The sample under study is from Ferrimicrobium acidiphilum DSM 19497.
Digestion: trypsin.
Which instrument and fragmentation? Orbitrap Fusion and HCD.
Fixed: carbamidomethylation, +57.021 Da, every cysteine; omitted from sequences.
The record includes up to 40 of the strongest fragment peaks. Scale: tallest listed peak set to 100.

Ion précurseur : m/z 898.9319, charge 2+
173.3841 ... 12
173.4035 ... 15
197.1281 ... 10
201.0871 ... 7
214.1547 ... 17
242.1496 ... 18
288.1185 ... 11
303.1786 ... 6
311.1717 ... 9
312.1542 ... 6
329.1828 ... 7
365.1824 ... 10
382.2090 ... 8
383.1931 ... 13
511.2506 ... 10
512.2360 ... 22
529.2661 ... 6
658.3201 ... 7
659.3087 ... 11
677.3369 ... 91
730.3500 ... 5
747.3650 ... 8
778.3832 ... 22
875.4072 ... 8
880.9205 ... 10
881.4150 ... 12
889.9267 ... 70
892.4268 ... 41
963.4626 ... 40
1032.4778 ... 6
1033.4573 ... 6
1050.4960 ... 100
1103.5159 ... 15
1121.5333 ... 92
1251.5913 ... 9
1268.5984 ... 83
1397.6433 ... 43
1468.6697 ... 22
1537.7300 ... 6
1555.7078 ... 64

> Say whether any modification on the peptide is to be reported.
No modification to report.

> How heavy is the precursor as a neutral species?
The expression (m/z − 1.00728) × 2 evaluates to 1795.849 Da.

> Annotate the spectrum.
303.1786 -> y2 +QR, 677.3369 -> y6, 778.3832 -> y7 +T, 892.4268 -> y8 +N, 963.4626 -> y9 +A, 1050.4960 -> y10 +S, 1121.5333 -> y11 +A, 1268.5984 -> y12 +F, 1397.6433 -> y13 +E, 1468.6697 -> y14 +A, 1555.7078 -> y15 +S, 242.1496 -> b2 +QL, 329.1828 -> b3 +S, 529.2661 -> b5 +AE, 747.3650 -> b7 +FA, 875.4072 -> y8-17, 1032.4778 -> y10-18, 311.1717 -> b3-18, 312.1542 -> b3-17, 382.2090 -> b4-18, 383.1931 -> b4-17, 511.2506 -> b5-18, 512.2360 -> b5-17, 658.3201 -> b6-18, 659.3087 -> b6-17, 214.1547 -> a2, 889.9267 -> parent-18^2, 201.0871 -> int AE, 288.1185 -> int SAE

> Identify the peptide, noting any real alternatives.
QLSAEFASANTPGGYQR
Reliability: confident
Other candidates: none found

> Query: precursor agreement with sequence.
Calc. m/z 898.9317, error +0.2 ppm.